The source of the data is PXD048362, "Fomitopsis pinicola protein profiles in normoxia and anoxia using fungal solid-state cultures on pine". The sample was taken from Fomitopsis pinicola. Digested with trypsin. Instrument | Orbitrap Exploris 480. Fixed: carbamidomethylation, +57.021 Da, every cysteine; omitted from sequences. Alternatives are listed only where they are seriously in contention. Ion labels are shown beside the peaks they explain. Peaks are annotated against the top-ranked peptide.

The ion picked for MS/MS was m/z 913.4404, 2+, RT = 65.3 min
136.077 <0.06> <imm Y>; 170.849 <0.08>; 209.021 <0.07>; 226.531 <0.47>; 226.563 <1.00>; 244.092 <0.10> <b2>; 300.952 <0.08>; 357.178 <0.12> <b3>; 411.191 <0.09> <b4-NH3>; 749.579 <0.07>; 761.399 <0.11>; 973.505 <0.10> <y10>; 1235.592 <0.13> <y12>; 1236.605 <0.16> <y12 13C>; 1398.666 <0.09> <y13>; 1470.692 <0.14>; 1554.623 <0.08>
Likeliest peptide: QDIAYFDNVGAGEVATR
Chance of being right: 0.90
Mods: none
Formula: C79H120N22O28
Calculated mass: 1824.8642 Da
Error: +1.1 ppm
Explained intensity: 29%
Bonds covered: 5 of 16
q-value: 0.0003
Residues the ladder does not order: Q1-D2, F6-D7, N8-R17